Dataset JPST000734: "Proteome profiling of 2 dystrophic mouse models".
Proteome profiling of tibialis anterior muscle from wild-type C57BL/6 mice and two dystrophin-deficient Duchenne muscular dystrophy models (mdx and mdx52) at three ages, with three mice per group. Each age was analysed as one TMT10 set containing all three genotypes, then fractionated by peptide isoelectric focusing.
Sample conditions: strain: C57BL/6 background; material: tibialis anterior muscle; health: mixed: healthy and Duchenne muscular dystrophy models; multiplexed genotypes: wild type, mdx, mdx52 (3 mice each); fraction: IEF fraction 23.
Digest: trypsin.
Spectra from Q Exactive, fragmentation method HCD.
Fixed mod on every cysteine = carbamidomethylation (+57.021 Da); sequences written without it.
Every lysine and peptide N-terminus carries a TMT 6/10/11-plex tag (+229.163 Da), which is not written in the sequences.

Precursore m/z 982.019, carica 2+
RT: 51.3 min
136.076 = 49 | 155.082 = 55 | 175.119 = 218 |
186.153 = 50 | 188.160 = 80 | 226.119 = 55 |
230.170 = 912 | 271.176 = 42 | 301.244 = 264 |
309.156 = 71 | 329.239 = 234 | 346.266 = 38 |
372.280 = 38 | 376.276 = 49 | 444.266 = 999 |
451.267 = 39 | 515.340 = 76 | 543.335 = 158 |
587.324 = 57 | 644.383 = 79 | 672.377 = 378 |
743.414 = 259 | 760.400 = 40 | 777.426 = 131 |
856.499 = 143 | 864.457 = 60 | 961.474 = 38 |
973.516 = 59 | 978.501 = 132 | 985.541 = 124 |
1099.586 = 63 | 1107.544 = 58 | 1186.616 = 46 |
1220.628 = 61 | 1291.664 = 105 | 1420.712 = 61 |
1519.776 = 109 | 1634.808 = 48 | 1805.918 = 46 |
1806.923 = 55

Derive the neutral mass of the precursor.
A neutral mass of 1962.023 Da follows from (m/z − 1.00728) × 2.

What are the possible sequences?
{"VDVEALENSPGATYIR": 0.99}

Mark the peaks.
y1	175.119
y3	451.267
y7	777.426
y8	864.457
y9	978.501
y10	1107.544
y11	1220.628
y12	1291.664
y13	1420.712
y14	1519.776
y15	1634.808
b1	329.239
b2	444.266
b3	543.335
b4	672.377
b5	743.414
b6	856.499
b7	985.541
b8	1099.586
b9	1186.616
y2-NH3	271.176
y9-NH3	961.474
a1	301.244
a3	515.340
a4	644.383
precursor-NH3^2	973.516
internal PG	155.082
internal PGA	226.119
immonium Y	136.076
intact tag	230.170

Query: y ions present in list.
y1, y3, y7, y8, y9, y10, y11, y12, y13, y14 and y15.

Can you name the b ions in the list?
b1, b2, b3, b4, b5, b6, b7, b8 and b9.

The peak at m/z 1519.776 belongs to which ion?
The signal at m/z 1519.776 corresponds to y14, namely the last 14 residues (VEALENSPGATYIR), charge 1+.